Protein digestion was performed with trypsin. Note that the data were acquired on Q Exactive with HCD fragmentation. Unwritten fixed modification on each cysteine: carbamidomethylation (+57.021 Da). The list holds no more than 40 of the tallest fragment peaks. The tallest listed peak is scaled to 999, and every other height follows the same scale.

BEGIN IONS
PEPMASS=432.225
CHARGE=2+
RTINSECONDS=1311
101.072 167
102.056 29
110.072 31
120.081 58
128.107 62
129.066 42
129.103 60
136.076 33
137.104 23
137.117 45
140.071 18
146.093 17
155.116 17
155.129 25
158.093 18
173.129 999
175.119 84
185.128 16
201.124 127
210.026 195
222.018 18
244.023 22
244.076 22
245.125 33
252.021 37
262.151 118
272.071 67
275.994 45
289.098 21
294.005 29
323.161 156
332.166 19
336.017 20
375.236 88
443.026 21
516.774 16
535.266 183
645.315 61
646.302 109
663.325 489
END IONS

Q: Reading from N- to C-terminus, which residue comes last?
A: Arginine (R)

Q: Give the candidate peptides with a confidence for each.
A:
1. TVQCLSR [0.99]

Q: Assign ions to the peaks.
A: 101.07 is imm Q; 158.09 is y1-NH3; 173.13 is a2; 175.12 is y1; 201.12 is b2; 245.13 is y2-NH3; 262.15 is y2; 289.10 is internal QC; 323.16 is y5-H2O²⁺; 332.17 is y5²⁺; 375.24 is y3; 535.27 is y4; 645.32 is y5-H2O; 646.30 is y5-NH3; 663.33 is y5

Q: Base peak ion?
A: At m/z 173.129: a2, corresponding to the first 2 residues (TV), charge 1+, minus CO.

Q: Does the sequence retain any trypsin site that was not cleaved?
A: No missed sites.

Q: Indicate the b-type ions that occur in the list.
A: b2.

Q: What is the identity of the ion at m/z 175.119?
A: m/z 175.119 is labelled y1, which refers to the last residue (R), charge 1+.